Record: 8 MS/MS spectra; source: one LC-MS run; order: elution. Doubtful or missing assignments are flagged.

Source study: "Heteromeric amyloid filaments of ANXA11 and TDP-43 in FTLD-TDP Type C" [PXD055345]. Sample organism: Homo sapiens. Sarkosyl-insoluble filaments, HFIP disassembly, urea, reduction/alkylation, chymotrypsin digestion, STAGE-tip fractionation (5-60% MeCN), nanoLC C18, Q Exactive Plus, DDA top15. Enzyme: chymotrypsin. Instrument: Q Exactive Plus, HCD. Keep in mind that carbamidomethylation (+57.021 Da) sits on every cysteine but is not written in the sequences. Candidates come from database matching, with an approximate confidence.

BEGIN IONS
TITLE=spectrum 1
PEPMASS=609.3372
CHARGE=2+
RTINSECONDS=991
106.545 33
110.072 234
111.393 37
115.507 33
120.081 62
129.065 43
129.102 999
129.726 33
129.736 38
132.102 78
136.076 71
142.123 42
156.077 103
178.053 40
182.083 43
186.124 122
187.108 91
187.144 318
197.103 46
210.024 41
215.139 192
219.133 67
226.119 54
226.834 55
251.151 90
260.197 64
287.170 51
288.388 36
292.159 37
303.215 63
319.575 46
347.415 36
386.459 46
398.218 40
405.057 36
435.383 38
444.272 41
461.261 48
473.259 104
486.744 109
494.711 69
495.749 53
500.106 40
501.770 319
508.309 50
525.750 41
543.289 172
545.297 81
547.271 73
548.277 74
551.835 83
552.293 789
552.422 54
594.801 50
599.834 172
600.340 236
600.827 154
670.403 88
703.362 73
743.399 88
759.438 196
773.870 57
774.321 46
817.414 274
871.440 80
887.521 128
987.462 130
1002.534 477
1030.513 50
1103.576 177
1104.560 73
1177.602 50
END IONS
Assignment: ITGKNRPSSGSL selected as M+1
Assignment confidence: very strong, 99%
Mods: none
Calculated monoisotopic mass: 1215.6571 Da
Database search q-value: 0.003
Measured neutral mass: 1216.660 Da (M+1 peak)
Order taken from the database: N5-R6, P7-G10
Ion assignments: 552.293 = y11++ | 1002.534 = y10+ | 501.770 = y10++ | 187.144 = a2+ | 817.414 = y8+ | 600.340 = precursor-H2O++ isotope | 215.139 = b2+ | 1103.576 = y11+ | 543.289 = b11++ | 599.834 = precursor-H2O++ | 186.124 = int. GK | 473.259 = y9++ | 670.403 = b6+ | 132.102 = y1+ | 548.277 = y6+ isotope | 547.271 = y6+ | 219.133 = y2+ | 287.170 = int. TGK

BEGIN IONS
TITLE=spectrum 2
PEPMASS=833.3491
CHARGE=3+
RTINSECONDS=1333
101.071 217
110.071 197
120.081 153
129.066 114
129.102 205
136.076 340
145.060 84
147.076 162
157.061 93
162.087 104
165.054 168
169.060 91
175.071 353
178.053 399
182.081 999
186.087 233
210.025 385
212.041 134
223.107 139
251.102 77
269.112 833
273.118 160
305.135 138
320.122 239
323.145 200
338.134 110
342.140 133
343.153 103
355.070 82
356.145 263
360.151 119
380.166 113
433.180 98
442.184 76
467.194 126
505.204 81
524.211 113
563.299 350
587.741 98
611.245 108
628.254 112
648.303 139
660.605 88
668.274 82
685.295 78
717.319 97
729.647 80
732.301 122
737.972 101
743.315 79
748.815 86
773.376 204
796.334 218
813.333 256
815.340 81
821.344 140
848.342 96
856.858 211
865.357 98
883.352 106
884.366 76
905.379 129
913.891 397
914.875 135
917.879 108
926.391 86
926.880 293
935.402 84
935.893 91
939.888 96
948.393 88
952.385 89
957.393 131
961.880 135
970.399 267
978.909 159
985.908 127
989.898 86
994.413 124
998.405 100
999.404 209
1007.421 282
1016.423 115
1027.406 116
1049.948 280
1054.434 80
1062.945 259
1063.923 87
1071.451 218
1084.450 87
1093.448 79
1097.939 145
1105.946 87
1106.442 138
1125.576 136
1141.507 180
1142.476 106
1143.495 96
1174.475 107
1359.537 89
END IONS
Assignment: GQHGSGSGQSSGFGQ(+0.98)HESRSGQSSY selected as M+1
Assignment confidence: moderate, 75%
Also possible: GQHGSGSGQSSGFGQHESRSGQ(+0.98)SSY selected as M+1 (very weak, 10%)
Measured neutral mass: 2497.025 Da (M+1 peak)
Ion assignments (top candidate): 182.081 = y1+ | 269.112 = y2+ | 175.071 = int. SS | 136.076 = Y immonium | 926.880 = b19-NH3++ | 1007.421 = b21++ | 970.399 = b11+ | 356.145 = y3+ | 1062.945 = b22-NH3++ | 186.087 = b2+ | 796.334 = b9+ | 1071.451 = b22++ | 101.071 = Q immonium | 323.145 = b3+ | 110.071 = H immonium | 147.076 = int. SS-CO | 273.118 = int. SGQ | 978.909 = b20++ | 120.081 = F immonium | 1106.442 = b23-NH3++ | 305.135 = b3-H2O+ | 467.194 = b5+ | 360.151 = int. SGQS | 1027.406 = b12+ | 380.166 = b4+ | 524.211 = b6+ | 628.254 = y6+ | 338.134 = y3-H2O+ | 611.245 = b7+ | 1174.475 = b13+ | 883.352 = b10+ | 998.405 = b21-H2O++ | 587.741 = b13++ | 865.357 = b10-H2O+ | 433.180 = b10-H2O++ | 848.342 = b18-H2O++ | 157.061 = int. SS-H2O | 169.060 = b2-NH3+ | 952.385 = b11-H2O+ | 1105.946 = b23-H2O++ | 926.391 = b19-H2O++ | 145.060 = int. GS | 935.402 = b19++ | 668.274 = b8+ | 505.204 = b12-H2O++ | 251.102 = y2-H2O+ | 442.184 = b10++

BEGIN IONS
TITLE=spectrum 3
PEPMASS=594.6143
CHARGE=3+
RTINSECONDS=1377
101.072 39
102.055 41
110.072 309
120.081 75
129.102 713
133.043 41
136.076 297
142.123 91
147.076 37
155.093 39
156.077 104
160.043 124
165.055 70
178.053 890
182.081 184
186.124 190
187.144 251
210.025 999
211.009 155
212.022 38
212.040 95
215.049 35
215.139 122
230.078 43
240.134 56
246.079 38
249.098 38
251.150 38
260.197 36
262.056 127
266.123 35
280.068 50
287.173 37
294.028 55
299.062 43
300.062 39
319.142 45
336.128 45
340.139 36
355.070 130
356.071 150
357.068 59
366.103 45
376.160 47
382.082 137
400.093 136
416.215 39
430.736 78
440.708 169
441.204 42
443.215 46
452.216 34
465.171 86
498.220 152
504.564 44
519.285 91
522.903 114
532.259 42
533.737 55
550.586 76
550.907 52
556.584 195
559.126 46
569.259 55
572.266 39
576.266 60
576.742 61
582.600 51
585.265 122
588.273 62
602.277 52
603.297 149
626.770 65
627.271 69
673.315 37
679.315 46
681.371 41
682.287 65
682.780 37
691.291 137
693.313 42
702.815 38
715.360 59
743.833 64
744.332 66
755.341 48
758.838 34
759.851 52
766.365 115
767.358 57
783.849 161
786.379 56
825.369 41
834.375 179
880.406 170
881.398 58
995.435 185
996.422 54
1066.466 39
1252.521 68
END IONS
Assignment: ITGKEDAAN(+0.98)NYARGHY selected as M+1
Assignment confidence: strong, 85%
Mods: deamidation on N9
Calculated monoisotopic mass: 1779.8176 Da
Measured neutral mass: 1780.821 Da (M+1 peak)
Order taken from the database: none
Ion assignments: 110.072 = H immonium | 136.076 = Y immonium | 187.144 = a2+ | 556.584 = y15+++ | 995.435 = y8+ | 182.081 = y1+ | 834.375 = y15++ | 880.406 = y7+ | 440.708 = y7++ | 783.849 = y14++ | 498.220 = y8++ | 603.297 = y5+ | 691.291 = y12++ | 215.139 = b2+ | 766.365 = y6+ | 522.903 = y14+++ | 627.271 = y11++ isotope | 1252.521 = y11+ | 626.770 = y11++ | 682.287 = y12-H2O++ | 588.273 = precursor-H2O+++ | 715.360 = b7+ | 569.259 = y10++ | 533.737 = y9++ | 755.341 = y13++ | 376.160 = y3+ | 319.142 = y2+ | 532.259 = y4+ | 825.369 = y15-H2O++ | 102.055 = E immonium | 1066.466 = y9+ | 416.215 = int. TGKE | 287.173 = int. TGK | 682.780 = y12-NH3++

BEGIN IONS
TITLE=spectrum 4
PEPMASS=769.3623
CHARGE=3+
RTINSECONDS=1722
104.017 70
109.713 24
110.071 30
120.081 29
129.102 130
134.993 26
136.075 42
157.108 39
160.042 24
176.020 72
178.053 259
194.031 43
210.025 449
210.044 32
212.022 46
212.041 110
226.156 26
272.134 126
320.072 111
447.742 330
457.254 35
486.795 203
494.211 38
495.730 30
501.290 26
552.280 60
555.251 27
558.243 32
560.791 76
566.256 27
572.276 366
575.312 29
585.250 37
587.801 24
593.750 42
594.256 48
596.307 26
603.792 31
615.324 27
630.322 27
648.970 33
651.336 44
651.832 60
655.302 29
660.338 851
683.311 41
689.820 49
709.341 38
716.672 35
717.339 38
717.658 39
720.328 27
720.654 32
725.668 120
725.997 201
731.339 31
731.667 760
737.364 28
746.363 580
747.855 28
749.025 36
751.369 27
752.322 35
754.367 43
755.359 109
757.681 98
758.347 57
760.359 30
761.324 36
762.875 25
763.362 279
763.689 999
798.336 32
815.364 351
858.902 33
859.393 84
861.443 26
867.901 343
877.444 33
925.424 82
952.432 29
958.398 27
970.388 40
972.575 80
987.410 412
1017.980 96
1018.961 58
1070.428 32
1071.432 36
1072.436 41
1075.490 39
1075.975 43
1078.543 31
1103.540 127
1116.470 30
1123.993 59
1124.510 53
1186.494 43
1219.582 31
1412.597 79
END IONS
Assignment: RN(+0.98)GKDQDGDQAPEYRGRTEL
Assignment confidence: very strong, 99%
Mods: deamidation on N2
Calculated monoisotopic mass: 2305.0683 Da
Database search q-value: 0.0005
Measured neutral mass: 2305.065 Da
Order taken from the database: G3-K4, Q6-D7, G8-D9, P12-E13, Y14-R15, G16-L20
Ion assignments: 763.689 = precursor-NH3+++ | 660.338 = y11++ | 746.363 = y13++ | 987.410 = b9+ | 572.276 = b5+ | 815.364 = b7+ | 867.901 = y15++ | 447.742 = y7++ | 763.362 = precursor-H2O+++ | 1103.540 = y9-NH3+ | 272.134 = b2+ | 1017.980 = y18++ | 859.393 = y15-NH3++ | 925.424 = y16++ | 1412.597 = b13+ | 560.791 = y9++ | 552.280 = y9-NH3++ | 651.832 = y11-NH3++ | 594.256 = b11++ isotope | 651.336 = y11-H2O++ | 1186.494 = b11+ | 136.075 = Y immonium | 593.750 = b11++ | 683.311 = b6-NH3+ | 970.388 = b9-NH3+ | 1075.490 = y19++ | 494.211 = b9++ | 709.341 = y12-NH3++ | 585.250 = b11-NH3++ | 457.254 = b4+ | 858.902 = y15-H2O++ | 877.444 = y7-NH3+ | 558.243 = b10++ | 798.336 = b7-NH3+ | 575.312 = y5+ | 737.364 = y13-H2O++ | 555.251 = b5-NH3+ | 596.307 = y10++ | 587.801 = y10-NH3++

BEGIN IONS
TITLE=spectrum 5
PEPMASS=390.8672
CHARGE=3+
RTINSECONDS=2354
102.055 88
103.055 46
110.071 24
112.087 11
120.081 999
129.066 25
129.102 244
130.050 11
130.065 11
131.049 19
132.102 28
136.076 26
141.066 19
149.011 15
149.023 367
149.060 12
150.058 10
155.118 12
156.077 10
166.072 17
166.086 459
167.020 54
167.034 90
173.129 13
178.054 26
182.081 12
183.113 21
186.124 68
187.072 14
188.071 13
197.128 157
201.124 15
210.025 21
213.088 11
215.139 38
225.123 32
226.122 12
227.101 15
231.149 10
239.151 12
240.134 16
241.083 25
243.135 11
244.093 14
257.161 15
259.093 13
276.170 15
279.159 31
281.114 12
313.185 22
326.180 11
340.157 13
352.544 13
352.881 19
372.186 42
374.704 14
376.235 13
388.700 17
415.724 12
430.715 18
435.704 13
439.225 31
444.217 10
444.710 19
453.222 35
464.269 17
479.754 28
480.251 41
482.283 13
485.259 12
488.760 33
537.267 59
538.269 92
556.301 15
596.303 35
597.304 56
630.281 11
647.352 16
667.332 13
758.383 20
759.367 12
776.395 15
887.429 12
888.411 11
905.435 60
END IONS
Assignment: KFKNEEEVF selected as M+1
Assignment confidence: very strong, 99%
Mods: none
Calculated monoisotopic mass: 1168.5764 Da
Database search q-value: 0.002
Measured neutral mass: 1169.580 Da (M+1 peak)
Order taken from the database: K1-F2, K3-E5
Ion assignments: 120.081 = F immonium | 166.086 = y1+ | 102.055 = E immonium | 905.435 = b7+ | 372.186 = int. KNE | 453.222 = b7++ | 241.083 = int. EE-H2O | 758.383 = b6-H2O+ | 444.710 = b7-NH3++ | 388.700 = b6++ | 647.352 = b5+ | 776.395 = b6+ | 276.170 = b2+ | 244.093 = int. NE | 259.093 = int. EE | 759.367 = b6-NH3+ | 887.429 = b7-H2O+ | 888.411 = b7-NH3+ | 444.217 = b7-H2O++

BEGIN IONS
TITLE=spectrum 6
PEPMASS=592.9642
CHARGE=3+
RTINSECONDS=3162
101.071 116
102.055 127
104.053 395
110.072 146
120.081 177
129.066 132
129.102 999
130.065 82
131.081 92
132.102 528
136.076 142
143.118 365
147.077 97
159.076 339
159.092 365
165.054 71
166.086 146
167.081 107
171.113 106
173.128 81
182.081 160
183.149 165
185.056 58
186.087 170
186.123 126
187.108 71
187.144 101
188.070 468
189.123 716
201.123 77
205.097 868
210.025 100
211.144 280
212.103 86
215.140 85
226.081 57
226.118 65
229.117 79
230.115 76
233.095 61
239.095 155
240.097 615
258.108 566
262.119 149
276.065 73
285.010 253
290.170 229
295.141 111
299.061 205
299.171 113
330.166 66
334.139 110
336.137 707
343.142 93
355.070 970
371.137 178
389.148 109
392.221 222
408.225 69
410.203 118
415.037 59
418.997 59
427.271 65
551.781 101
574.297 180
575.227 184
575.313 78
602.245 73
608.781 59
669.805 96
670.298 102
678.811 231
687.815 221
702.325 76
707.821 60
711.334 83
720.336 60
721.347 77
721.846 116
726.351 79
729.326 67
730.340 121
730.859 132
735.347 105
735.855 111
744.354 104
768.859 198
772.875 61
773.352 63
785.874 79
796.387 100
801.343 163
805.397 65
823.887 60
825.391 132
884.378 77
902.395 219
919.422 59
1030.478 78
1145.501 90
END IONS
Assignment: N(+0.98)DSQRQATKDAGTITGL
Assignment confidence: strong, 90%
Also possible: NDSQ(+0.98)RQATKDAGTITGL (very weak, 5%)
Mods: deamidation on N1
Calculated monoisotopic mass: 1775.8650 Da
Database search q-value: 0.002
Measured neutral mass: 1775.871 Da
Order taken from the database: N1-R5, Q6-A7, G12-T13
Ion assignments (top candidate): 189.123 = y2+ | 132.102 = y1+ | 678.811 = b13-H2O++ | 290.170 = y3+ | 687.815 = b13++ | 902.395 = b8+ | 801.343 = b7+ | 101.071 = Q immonium | 735.855 = b14-NH3++ | 171.113 = y2-H2O+ | 735.347 = b14-H2O++ | 744.354 = b14++ | 1145.501 = b10+ | 785.874 = b15-H2O++ | 1030.478 = b9+ | 884.378 = b8-H2O+ | 602.245 = b5+ | 773.352 = a7+ | 608.781 = b11++

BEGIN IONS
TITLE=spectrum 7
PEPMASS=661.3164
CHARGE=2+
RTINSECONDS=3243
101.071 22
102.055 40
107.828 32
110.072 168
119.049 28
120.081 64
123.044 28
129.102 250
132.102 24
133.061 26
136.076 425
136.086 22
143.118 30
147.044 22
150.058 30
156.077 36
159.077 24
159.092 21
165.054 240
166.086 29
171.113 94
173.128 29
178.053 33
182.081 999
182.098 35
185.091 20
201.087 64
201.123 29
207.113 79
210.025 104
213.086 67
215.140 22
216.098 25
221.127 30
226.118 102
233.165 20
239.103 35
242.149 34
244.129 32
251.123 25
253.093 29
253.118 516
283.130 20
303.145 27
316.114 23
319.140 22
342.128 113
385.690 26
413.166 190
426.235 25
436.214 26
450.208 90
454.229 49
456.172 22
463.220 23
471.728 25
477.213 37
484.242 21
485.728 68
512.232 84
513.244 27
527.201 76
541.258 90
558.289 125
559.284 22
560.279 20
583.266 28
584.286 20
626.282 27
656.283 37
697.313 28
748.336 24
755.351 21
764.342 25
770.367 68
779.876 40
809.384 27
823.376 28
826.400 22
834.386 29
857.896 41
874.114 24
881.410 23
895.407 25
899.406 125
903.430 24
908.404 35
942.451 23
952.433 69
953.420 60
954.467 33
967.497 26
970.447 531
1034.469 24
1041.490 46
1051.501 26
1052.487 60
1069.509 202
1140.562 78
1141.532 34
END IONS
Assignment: N(+0.98)KSINPDEAVAY
Assignment confidence: strong, 85%
Also possible: NKSIN(+0.98)PDEAVAY (very weak, 10%)
Mods: deamidation on N1
Calculated monoisotopic mass: 1320.6198 Da
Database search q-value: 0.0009
Measured neutral mass: 1320.618 Da
Order taken from the database: N1-K2, S3-N5, P6-D7
Ion assignments (top candidate): 182.081 = y1+ | 970.447 = b9+ | 253.118 = y2+ | 136.076 = Y immonium | 1069.509 = b10+ | 413.166 = int. PDEA | 558.289 = b5+ | 899.406 = b8+ | 342.128 = int. PDE | 226.118 = b2-H2O+ | 171.113 = int. AV | 450.208 = b8++ | 541.258 = b5-NH3+ | 512.232 = int. PDEAV | 1140.562 = b11+ | 952.433 = b9-H2O+ | 485.728 = b9++ | 770.367 = b7+ | 213.086 = int. PD | 201.087 = int. EA | 953.420 = b9-NH3+ | 1052.487 = b10-NH3+ | 102.055 = E immonium | 477.213 = b9-NH3++ | 242.149 = int. AVA | 244.129 = b2+ | 143.118 = int. AV-CO | 173.128 = int. SI-CO | 201.123 = int. SI | 1051.501 = b10-H2O+ | 385.690 = b7++ | 764.342 = y7+ | 426.235 = b4-H2O+ | 316.114 = int. DEA | 881.410 = b8-H2O+ | 942.451 = a9+ | 456.172 = int. NPDE | 185.091 = int. PD-CO

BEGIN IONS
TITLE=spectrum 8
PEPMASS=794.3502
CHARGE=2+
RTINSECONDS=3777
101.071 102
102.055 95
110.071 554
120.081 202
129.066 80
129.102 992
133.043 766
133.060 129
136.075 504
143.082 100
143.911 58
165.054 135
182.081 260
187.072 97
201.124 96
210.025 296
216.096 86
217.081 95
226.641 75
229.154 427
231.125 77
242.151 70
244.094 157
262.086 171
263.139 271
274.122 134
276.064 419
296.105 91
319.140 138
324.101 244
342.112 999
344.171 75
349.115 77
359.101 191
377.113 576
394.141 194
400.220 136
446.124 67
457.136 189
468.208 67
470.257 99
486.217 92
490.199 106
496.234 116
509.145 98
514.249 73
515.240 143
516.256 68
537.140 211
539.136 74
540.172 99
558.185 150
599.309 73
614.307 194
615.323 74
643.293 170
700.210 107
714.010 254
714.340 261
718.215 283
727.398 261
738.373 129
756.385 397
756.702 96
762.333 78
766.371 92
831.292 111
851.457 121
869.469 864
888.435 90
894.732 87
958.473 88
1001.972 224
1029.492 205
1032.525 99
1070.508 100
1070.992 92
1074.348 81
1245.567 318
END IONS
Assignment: AAKEDQLLCTDCY selected as M+1
Assignment confidence: strong, 90%
Mods: only the fixed ones
Calculated monoisotopic mass: 1585.6752 Da
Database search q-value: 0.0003
Measured neutral mass: 1586.686 Da (M+1 peak)
Order taken from the database: K3-E4
Ion assignments: 342.112 = y2+ | 869.469 = b8+ | 133.043 = C(cam) immonium | 377.113 = int. CTD | 136.075 = Y immonium | 756.385 = b7+ | 1245.567 = b11+ | 718.215 = y5+ | 182.081 = y1+ | 324.101 = y2-H2O+ | 537.140 = int. CTDC | 1029.492 = b9+ | 359.101 = int. CTD-H2O | 457.136 = y3+ | 643.293 = b6+ | 558.185 = y4+ | 515.240 = b5+ | 400.220 = b4+ | 738.373 = b7-H2O+ | 851.457 = b8-H2O+ | 831.292 = y6+ | 700.210 = y5-H2O+ | 101.071 = Q immonium | 143.082 = b2+ | 540.172 = y4-H2O+ | 470.257 = int. DQLL | 102.055 = E immonium | 486.217 = int. EDQL